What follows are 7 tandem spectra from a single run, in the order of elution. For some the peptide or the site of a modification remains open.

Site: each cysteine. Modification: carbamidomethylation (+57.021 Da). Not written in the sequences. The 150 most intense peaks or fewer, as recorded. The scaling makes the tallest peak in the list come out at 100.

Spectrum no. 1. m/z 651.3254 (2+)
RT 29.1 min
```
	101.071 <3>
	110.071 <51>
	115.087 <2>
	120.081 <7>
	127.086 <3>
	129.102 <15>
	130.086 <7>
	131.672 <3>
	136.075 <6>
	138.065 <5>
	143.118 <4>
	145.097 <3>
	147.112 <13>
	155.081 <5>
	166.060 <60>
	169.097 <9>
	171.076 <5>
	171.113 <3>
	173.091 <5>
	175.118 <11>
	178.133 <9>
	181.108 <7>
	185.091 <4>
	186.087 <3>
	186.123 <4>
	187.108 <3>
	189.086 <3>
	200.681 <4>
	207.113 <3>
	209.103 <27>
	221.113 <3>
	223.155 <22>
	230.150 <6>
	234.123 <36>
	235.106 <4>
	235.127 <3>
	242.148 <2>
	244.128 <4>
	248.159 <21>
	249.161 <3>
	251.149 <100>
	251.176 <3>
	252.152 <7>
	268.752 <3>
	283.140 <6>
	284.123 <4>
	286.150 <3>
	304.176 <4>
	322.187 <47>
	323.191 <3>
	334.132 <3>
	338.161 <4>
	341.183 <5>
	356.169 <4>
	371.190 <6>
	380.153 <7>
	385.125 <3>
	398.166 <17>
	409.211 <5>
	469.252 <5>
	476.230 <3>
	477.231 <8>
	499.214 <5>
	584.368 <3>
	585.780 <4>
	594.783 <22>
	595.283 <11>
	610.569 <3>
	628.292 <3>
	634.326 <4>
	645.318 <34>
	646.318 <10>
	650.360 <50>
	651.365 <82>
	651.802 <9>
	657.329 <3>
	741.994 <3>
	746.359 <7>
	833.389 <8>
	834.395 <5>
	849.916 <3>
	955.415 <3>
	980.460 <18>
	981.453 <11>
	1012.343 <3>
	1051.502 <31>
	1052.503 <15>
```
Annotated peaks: 147.11 y1 +K, 248.16 y2 +T, 477.23 y4 +ND, 645.32 y6 +PA, 746.36 y7 +T, 833.39 y8 +S, 980.46 y9 +F, 1051.50 y10 +A, 594.78 y11++ +H, 251.15 b2 +IH, 322.19 b3 +A, 469.25 b4 +F, 657.33 b6 +ST, 129.10 y1-H2O, 130.09 y1-NH3, 230.15 y2-H2O, 628.29 y6-NH3, 585.78 y11-H2O++, 304.18 b3-H2O, 223.16 a2, 169.10 int. PA, 171.08 int. ST-H2O, 181.11 int. HA-CO, 186.09 int. AN, 189.09 int. ST, 207.11 int. FS-CO, 209.10 int. HA, 235.11 int. FS, 283.14 int. PAN, 356.17 int. HAF, 398.17 int. PAND, 499.21 int. PANDT, 110.07 immonium H, 120.08 immonium F, 249.16 y2 13C, 252.15 b2 13C, 323.19 b3 13C, 595.28 y11++ 13C, 646.32 y6 13C, 834.40 y8 13C, 1052.50 y10 13C
ID: IHAFSTPANDTK (99%)
Modifications: none | Calculated monoisotopic mass: 1300.6412 Da | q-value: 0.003 | Stretches of unproven order: P7-A8, N9-D10

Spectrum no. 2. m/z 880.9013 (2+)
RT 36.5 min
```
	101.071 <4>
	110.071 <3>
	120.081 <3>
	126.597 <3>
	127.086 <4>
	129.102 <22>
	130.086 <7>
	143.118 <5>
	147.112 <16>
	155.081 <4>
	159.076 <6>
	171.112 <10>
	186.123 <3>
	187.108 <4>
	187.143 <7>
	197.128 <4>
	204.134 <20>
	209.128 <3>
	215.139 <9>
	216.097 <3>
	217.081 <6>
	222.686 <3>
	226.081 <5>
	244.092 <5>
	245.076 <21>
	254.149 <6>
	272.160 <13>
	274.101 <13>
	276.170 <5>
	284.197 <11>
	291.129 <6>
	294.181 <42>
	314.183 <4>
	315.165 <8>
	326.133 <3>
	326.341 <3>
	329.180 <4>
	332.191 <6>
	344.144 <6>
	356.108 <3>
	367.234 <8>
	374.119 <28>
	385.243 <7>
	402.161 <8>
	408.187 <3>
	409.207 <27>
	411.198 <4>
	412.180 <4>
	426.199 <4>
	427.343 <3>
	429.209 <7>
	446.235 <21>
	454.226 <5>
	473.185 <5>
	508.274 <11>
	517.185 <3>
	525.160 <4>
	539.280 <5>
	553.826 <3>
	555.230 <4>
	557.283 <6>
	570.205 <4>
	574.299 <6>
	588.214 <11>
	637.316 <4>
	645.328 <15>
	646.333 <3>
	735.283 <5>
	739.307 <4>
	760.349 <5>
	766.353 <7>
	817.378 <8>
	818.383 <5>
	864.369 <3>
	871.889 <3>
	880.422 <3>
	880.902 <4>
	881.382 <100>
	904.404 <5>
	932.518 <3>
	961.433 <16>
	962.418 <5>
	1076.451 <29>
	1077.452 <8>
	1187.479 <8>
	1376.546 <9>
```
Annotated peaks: 147.11 y1 +K, 204.13 y2 +G, 332.19 y3 +Q, 446.24 y4 +N, 574.30 y5 +Q, 645.33 y6 +A, 760.35 y7 +D, 817.38 y8 +G, 904.40 y9 +S, 961.43 y10 +G, 1076.45 y11 +N[Deamidated], 1376.55 y14 +GDQ, 739.31 y15++ +T, 171.11 b2 +LG, 284.20 b3 +I, 385.24 b4 +T, 557.28 b6 +GD, 129.10 y1-H2O, 130.09 y1-NH3, 186.12 y2-H2O, 187.11 y2-NH3, 314.18 y3-H2O, 315.17 y3-NH3, 429.21 y4-NH3, 1187.48 y12-NH3, 367.23 b4-H2O, 539.28 b6-H2O, 143.12 a2, 871.89 parent-H2O++, 880.90 parent++, 244.09 int. GDA, 254.15 int. GIT-H2O, 272.16 int. GIT, 274.10 int. TGD, 329.18 int. GITG, 402.16 int. TGDQ, 101.07 immonium Q, 646.33 y6 13C, 818.38 y8 13C, 1077.45 y11 13C
ID: LGITGDQN[Deamidated]GSGDAQNQGK (98%)
Modifications: deamidation on N8 | Calculated monoisotopic mass: 1759.7973 Da | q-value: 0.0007 | Stretches of unproven order: L1-G2, G5-D6

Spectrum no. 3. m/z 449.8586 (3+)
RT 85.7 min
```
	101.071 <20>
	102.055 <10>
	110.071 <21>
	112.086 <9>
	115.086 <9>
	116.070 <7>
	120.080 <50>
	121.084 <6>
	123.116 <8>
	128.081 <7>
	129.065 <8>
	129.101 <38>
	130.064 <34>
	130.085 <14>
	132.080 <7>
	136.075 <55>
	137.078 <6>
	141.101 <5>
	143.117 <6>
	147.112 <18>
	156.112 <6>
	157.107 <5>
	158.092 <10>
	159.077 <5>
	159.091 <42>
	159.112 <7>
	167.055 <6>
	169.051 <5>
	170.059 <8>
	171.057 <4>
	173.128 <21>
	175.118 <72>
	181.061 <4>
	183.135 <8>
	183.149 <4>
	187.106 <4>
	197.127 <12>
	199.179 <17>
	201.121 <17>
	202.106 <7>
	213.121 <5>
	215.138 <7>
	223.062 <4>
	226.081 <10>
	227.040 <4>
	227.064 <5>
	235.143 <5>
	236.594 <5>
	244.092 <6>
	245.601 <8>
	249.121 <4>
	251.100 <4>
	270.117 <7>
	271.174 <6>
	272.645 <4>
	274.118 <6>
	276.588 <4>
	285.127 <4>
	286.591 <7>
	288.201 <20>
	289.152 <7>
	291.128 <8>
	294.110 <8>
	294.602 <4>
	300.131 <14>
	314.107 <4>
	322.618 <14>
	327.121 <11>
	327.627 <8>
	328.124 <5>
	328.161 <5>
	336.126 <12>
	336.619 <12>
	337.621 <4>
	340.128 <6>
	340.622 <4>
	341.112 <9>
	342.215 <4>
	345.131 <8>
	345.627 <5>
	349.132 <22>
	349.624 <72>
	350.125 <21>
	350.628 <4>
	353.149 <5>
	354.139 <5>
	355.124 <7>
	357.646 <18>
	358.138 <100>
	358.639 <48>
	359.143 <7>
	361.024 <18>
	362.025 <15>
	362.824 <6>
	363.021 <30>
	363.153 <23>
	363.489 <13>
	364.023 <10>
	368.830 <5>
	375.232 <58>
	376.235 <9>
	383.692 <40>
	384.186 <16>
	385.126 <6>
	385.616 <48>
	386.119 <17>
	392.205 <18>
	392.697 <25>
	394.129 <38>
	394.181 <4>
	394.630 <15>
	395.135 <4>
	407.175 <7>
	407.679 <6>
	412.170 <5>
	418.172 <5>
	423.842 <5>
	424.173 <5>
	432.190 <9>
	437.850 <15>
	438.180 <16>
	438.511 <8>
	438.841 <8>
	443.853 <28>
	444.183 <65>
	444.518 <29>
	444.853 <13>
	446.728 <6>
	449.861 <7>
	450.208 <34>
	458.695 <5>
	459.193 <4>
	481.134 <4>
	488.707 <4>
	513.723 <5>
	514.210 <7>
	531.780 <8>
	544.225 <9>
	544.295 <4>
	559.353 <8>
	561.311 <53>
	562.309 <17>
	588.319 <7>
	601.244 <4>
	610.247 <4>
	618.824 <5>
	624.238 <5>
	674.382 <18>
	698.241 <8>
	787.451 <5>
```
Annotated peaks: 175.12 y1 +R, 288.20 y2 +I, 375.23 y3 +S, 561.31 y4 +W, 357.65 y5++ +D[Cation:Ca], 488.71 y7++ +YV, 368.83 y8+++ +Q, 610.25 y9++ +D, 244.09 b2 +QD, 157.11 y1-H2O, 158.09 y1-NH3, 271.17 y2-NH3, 272.65 y4-NH3++, 349.13 y5-NH3++, 544.23 y8-NH3++, 601.24 y9-H2O++, 226.08 b2-H2O, 227.06 b2-NH3, 354.14 b3-H2O, 355.12 b3-NH3, 101.07 a1, 443.85 parent-H2O+++, 444.18 parent-NH3+++, 112.09 immonium R-NH3, 136.08 immonium Y, 159.09 immonium W, 137.08 immonium Y 13C, 376.24 y3 13C, 444.52 parent-NH3+++ 13C, 444.85 parent-NH3+++ 13C2, 562.31 y4 13C
ID: QDQYVDWSIR and a calcium ion in place of two protons (+37.947 Da), position not fixed by the fragments (90%)

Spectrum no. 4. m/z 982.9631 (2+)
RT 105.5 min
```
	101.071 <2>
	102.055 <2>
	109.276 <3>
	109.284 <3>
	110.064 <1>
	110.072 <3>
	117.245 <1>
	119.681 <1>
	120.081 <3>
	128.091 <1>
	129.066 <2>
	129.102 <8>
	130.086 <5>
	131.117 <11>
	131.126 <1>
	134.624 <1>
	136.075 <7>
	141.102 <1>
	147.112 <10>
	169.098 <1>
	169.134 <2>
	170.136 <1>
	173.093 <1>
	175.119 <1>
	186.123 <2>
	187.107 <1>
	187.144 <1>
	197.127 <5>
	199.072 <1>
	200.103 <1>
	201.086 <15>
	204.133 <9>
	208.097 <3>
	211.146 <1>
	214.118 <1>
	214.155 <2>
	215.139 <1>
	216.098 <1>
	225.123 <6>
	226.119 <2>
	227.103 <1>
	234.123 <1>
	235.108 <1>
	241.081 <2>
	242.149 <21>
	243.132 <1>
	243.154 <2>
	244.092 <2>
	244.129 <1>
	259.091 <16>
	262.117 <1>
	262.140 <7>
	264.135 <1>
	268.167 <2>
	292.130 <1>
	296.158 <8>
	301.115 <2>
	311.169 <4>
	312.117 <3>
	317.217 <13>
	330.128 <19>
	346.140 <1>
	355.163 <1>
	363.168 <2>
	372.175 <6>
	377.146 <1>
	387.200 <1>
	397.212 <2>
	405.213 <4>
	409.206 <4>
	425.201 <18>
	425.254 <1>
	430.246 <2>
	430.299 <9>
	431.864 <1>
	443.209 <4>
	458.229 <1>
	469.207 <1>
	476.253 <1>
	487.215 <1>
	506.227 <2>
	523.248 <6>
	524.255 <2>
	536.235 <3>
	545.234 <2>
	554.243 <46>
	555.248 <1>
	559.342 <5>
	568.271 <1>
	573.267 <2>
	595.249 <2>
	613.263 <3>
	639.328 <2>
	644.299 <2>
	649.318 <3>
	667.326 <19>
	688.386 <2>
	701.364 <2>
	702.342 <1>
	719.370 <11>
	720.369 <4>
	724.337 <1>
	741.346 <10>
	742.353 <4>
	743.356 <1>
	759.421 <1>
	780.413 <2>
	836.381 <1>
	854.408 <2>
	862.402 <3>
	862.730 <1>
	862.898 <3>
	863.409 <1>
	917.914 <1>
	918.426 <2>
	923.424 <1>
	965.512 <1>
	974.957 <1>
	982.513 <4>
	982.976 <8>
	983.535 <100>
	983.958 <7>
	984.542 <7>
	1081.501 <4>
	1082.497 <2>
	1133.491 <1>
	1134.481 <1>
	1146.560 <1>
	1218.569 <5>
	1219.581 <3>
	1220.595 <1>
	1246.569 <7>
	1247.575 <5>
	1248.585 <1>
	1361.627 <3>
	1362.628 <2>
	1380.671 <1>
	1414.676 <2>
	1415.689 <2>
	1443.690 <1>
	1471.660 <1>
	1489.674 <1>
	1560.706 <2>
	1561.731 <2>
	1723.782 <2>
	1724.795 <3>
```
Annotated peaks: 147.11 y1 +K, 262.14 y2 +D, 409.21 y3 +F, 523.25 y4 +N, 719.37 y6 +PV, 1361.63 y12, 1489.67 y13 +Q, 1560.71 y14 +A, 1723.78 y15 +Y, 862.40 y15++, 242.15 b2 +LQ, 405.21 b3 +Y, 476.25 b4 +A, 1133.49 b10, 1246.57 b11 +I, 129.10 y1-H2O, 130.09 y1-NH3, 244.13 y2-H2O, 506.23 y4-NH3, 701.36 y6-H2O, 702.34 y6-NH3, 1471.66 y13-H2O, 917.91 y16-NH3++, 225.12 b2-NH3, 387.20 b3-H2O, 214.16 a2, 1218.57 a11, 292.13 int. YGA, 311.17 int. PVN, 377.15 int. NFD, 573.27 int. PVNFD, 101.07 immonium Q, 120.08 immonium F, 136.08 immonium Y, 243.15 b2 13C, 524.26 y4 13C, 720.37 y6 13C, 862.90 y15++ 13C, 1219.58 a11 13C, 1247.58 b11 13C, 1248.59 b11 13C2, 1362.63 y12 13C, 1724.80 y15 13C
ID: LQYAQDTYGAIPVNFDK, carrying a sodium ion in place of a proton (+21.982 Da) at an undetermined site (90%)

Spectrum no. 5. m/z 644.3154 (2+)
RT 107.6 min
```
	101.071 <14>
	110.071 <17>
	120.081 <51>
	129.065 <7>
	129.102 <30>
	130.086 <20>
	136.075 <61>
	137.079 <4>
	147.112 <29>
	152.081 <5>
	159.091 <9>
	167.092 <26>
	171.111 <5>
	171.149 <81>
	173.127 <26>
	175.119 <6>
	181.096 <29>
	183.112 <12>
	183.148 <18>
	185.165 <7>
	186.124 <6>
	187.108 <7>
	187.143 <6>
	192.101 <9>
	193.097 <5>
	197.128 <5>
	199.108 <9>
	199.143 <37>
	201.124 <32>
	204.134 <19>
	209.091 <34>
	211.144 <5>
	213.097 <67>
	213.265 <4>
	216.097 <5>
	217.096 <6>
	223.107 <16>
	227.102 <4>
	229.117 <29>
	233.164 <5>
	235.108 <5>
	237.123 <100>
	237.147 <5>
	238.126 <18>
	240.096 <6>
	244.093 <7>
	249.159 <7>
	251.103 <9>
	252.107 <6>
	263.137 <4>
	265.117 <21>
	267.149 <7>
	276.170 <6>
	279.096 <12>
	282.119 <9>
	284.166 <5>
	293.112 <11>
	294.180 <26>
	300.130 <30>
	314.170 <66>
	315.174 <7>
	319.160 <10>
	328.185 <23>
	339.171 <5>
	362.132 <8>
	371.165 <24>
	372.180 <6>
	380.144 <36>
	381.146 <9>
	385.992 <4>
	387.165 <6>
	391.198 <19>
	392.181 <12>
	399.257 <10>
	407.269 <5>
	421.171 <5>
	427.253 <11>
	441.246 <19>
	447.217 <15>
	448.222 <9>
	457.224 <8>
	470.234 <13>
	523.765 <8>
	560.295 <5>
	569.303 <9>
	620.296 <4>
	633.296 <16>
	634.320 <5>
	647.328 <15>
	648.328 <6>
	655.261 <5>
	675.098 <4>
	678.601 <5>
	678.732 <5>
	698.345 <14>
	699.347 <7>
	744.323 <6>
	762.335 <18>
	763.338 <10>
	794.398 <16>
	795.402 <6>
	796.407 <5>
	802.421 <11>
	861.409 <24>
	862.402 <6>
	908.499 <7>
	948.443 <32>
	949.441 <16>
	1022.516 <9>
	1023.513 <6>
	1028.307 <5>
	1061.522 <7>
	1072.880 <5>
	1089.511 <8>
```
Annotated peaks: 147.11 y1 +K, 204.13 y2 +G, 319.16 y3 +D, 447.22 y5 +GA, 560.30 y6 +L, 647.33 y7 +S, 794.40 y8 +F, 1022.52 y10 +DL, 265.12 b2 +TY, 380.14 b3 +D, 129.10 y1-H2O, 130.09 y1-NH3, 186.12 y2-H2O, 187.11 y2-NH3, 372.18 y4-H2O, 362.13 b3-H2O, 237.12 a2, 244.09 int. GAD, 392.18 int. YDL, 120.08 immonium F, 136.08 immonium Y, 137.08 immonium Y 13C, 238.13 a2 13C, 381.15 b3 13C, 448.22 y5 13C, 648.33 y7 13C, 795.40 y8 13C, 796.41 y8 13C2, 1023.51 y10 13C
ID: TYDLFSLGADGK picked at isotope +1 (99%)
Modifications: none | Calculated monoisotopic mass: 1285.6190 Da | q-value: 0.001 | Stretches of unproven order: T1-Y2, G8-A9

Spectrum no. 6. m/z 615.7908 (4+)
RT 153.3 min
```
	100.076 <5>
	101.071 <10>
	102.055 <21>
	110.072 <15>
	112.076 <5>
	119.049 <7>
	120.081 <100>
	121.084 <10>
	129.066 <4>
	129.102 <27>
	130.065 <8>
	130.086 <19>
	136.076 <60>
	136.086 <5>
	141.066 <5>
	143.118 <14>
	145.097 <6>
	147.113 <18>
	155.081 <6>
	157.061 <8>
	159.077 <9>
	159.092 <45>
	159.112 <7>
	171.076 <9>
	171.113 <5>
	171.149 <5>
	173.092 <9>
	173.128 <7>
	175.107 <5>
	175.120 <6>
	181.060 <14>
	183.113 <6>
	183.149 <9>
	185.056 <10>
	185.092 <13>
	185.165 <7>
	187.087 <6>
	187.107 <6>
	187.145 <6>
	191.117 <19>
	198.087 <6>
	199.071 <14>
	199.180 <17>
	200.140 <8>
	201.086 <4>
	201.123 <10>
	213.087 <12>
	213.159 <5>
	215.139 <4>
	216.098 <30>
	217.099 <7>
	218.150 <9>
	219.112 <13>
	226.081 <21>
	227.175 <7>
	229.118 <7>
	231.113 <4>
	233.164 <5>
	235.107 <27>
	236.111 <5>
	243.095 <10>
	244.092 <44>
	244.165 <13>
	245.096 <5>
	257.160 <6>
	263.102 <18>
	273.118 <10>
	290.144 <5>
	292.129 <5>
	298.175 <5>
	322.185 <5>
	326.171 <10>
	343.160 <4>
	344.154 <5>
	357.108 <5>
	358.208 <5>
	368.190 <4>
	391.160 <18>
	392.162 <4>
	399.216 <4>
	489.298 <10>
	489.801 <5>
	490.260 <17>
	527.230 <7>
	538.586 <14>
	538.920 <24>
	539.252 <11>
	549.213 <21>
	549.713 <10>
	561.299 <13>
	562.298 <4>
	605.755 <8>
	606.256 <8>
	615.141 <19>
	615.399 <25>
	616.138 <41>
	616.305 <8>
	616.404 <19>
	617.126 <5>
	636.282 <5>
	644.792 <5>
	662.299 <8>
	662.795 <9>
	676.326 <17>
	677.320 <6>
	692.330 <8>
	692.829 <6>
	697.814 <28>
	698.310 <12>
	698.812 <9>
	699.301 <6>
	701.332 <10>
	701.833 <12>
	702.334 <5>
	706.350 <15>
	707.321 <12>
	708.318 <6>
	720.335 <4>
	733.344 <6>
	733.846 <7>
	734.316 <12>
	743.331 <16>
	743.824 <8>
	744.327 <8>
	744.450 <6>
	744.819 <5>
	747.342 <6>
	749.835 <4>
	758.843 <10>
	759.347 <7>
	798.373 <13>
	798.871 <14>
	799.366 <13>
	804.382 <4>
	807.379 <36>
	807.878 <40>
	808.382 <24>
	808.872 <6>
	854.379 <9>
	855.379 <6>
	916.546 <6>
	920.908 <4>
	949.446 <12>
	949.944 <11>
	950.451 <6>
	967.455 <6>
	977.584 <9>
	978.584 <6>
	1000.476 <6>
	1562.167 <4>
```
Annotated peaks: -
ID: unidentified

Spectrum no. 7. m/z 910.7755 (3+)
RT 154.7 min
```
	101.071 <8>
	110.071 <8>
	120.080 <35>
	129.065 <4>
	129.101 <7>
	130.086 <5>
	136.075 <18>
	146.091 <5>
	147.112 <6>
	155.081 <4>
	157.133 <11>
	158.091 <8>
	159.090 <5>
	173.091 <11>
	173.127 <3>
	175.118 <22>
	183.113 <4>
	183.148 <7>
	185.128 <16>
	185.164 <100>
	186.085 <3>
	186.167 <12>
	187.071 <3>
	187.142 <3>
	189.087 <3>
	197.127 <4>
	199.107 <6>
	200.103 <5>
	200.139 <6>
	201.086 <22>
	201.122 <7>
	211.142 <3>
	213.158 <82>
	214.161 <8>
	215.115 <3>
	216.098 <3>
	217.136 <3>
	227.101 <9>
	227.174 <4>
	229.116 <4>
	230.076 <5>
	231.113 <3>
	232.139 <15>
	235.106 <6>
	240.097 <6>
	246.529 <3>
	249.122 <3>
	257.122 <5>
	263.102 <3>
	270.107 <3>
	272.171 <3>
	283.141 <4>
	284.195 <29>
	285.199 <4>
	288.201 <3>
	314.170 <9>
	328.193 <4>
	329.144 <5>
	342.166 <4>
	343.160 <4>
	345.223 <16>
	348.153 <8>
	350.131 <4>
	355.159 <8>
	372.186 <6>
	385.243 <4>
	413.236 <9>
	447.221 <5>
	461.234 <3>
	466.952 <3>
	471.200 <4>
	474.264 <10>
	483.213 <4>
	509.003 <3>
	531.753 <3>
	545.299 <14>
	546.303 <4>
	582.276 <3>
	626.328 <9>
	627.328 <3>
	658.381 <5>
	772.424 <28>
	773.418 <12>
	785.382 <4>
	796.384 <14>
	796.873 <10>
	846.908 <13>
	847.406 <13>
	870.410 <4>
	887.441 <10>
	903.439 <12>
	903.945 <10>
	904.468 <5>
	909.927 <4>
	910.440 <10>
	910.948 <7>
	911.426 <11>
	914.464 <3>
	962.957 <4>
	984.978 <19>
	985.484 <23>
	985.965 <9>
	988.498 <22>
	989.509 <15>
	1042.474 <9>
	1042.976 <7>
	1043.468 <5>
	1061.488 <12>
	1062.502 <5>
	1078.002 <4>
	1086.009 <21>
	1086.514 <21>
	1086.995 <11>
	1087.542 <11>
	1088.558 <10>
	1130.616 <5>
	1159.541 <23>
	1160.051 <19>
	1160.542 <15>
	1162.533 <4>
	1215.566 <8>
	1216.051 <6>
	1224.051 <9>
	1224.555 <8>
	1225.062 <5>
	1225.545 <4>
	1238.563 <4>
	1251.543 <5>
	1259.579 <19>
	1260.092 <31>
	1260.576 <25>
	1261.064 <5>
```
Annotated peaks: 175.12 y1 +R, 232.14 y2 +G, 345.22 y3 +L, 474.26 y4 +E, 545.30 y5 +A, 658.38 y6 +L, 772.42 y7 +N, 988.50 y9 +TD, 796.38 y14++, 846.91 y15++ +T, 903.44 y16++ +L, 984.98 y17++ +Y, 1086.01 y19++ +SD, 1159.54 y20++ +F, 1224.05 y21++ +E, 1259.58 y22++ +A, 213.16 b2 +VL, 284.20 b3 +A, 413.24 b4 +E, 158.09 y1-NH3, 215.12 y2-NH3, 328.19 y3-NH3, 185.16 a2, 385.24 a4, 157.13 int. LA-CO, 173.09 int. AE-CO, 173.13 int. VT-CO, 183.11 int. VT-H2O, 185.13 int. LA, 199.11 int. TP, 201.09 int. AE, 201.12 int. VT, 230.08 int. DN, 235.11 int. FS, 257.12 int. QQ, 314.17 int. LAE, 343.16 int. DNL, 348.15 int. AEF, 350.13 int. FSD, 461.23 int. LAEF, 101.07 immonium Q, 120.08 immonium F, 136.08 immonium Y, 186.17 a2 13C, 214.16 b2 13C, 285.20 b3 13C, 546.30 y5 13C, 847.41 y15++ 13C, 903.95 y16++ 13C, 985.48 y17++ 13C, 989.51 y9 13C, 1086.51 y19++ 13C, 1160.05 y20++ 13C, 1224.56 y21++ 13C, 1225.06 y21++ 13C2, 1260.09 y22++ 13C
ID: VLAEFSDYLTPEQQVTDNLAELGR plus a sodium ion in place of a proton (+21.982 Da), site not determined (90%)

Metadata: Proteolysis was carried out with trypsin. Instrument: Q Exactive; fragmentation: HCD.